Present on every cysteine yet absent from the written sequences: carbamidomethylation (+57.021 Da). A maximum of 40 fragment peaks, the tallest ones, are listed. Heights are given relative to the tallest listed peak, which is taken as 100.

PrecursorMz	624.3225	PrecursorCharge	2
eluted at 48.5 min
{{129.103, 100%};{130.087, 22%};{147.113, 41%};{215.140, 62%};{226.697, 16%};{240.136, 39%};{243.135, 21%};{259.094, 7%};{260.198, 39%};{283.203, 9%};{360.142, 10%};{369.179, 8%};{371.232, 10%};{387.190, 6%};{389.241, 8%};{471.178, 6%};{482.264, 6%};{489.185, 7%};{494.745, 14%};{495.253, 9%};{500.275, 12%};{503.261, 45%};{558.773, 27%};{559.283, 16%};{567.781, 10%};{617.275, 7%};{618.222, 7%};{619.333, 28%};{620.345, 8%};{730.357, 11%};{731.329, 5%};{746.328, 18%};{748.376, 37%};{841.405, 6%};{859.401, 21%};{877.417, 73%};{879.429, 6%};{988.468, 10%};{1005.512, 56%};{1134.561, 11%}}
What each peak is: 129.103 is y1-H2O, 130.087 is y1-NH3, 147.113 is y1, 215.140 is a2, 243.135 is b2, 259.094 is int(EE), 260.198 is y2, 360.142 is int(EET), 369.179 is int(EKE-H2O), 371.232 is b3, 387.190 is int(EKE), 389.241 is y3, 482.264 is b4-H2O, 489.185 is int(EETE), 494.745 is y8-NH3++, 500.275 is b4, 503.261 is y8++, 558.773 is y9-H2O++, 567.781 is y9++, 619.333 is y5, 748.376 is y6, 841.405 is b7-H2O, 859.401 is b7, 877.417 is y7, 1005.512 is y8, 1134.561 is y9
ID: LEKEETEELK 99%
Modified residues: none
Calculated mass: 1246.6293 Da
Error: +0.9 ppm
Intensity explained: 80%
Source protein: X-ray repair cross-complementing protein 6 (XRCC6, P12956)
Observed mass: 1246.630 Da
Specificity: one end was not made by the enzyme

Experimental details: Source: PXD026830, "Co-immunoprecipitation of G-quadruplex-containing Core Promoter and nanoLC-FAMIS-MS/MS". Taxon: Homo sapiens. Biotinylated G4-containing core promoter DNA on streptavidin beads incubated with HEK293T nuclear extract ± TMPyP4; on-bead two-step trypsin digestion in urea, C18 StageTip desalting; EASY-nLC Hypersil GOLD C18, 3 h gradient, Orbitrap Exploris 480 with FAIMS Pro. Sample details: strain: HEK293T; material: nuclear extract; extract: pull-down with biotinylated G4-containing core promoter DNA; treatment: vehicle (DMSO). Proteolytic enzyme: trypsin. Acquisition: HCD on Orbitrap Exploris 480.